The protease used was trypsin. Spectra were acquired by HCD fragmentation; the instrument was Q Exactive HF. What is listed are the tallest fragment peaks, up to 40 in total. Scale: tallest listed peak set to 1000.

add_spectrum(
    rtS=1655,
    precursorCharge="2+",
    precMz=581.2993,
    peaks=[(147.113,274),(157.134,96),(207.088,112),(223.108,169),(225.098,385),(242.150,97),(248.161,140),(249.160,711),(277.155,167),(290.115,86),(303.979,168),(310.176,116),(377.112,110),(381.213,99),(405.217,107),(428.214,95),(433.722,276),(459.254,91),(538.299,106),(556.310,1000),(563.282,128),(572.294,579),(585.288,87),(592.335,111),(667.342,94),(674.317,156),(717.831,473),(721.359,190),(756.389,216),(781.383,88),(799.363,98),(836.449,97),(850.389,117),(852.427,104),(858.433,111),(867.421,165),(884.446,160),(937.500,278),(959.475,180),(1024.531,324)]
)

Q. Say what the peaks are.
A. y1 +K = 147.113 | y2 +Y = 310.176 | y3 +A = 381.213 | y7 = 836.449 | y8 +T = 937.500 | y9 +S = 1024.531 | b2 +HS = 225.098 | b5 +TLV = 538.299 | b7 +NE = 781.383 | b8 +A = 852.427 | b2-H2O = 207.088 | parent-H2O++ = 572.294

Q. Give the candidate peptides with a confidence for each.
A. HSTLVNEAYK
ID confidence: confident
Apparently also in the isolation window: YIQAEPPTNK (2+, m/z 580.80): b2 = 277.155 | y4 = 459.254 | y5 = 556.310 | y7 = 756.389 | y8 = 884.446